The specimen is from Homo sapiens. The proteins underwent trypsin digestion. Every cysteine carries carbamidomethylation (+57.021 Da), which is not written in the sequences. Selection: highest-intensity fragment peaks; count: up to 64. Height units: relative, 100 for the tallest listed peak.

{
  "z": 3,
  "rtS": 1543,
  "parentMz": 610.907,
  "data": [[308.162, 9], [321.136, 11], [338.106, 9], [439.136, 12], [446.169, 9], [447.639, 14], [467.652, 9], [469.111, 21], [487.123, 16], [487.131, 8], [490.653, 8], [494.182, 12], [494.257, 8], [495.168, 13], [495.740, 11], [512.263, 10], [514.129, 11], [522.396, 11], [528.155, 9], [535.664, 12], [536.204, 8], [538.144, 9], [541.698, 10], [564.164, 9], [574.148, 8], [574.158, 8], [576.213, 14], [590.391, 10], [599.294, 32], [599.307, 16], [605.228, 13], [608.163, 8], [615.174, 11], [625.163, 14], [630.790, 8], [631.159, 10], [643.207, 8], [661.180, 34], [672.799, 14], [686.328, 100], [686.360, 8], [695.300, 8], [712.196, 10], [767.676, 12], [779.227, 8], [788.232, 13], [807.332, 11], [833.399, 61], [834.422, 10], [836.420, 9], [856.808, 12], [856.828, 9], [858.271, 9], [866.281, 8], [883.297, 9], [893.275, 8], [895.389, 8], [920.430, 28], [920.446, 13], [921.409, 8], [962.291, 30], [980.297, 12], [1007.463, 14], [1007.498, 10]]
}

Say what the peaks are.
mz,ion
469.111,b3-H2O+
487.123,b3+
494.257,y4-H2O+
512.263,y4+
574.158,b4+
599.294,y5+
605.228,precursor-NH3+++
661.180,b5+
672.799,y12++
686.328,y6+
833.399,y7+
893.275,b7-H2O+
920.430,y8+
980.297,b8-H2O+
1007.463,y9+

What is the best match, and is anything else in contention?
ENY[+79.9663]SSYSSFSSPHMK
Confidence in the match: confident, 99%

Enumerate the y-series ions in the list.
y4, y5, y6, y7, y8, y9 and y12.

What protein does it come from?
DBIRD complex subunit ZNF326 (ZNF326, Q5BKZ1), residues 152 to 166.

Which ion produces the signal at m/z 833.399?
At m/z 833.399 the ion is y7+, which denotes the last 7 residues (FSSPHMK), charge 1+.

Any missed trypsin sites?
It has none.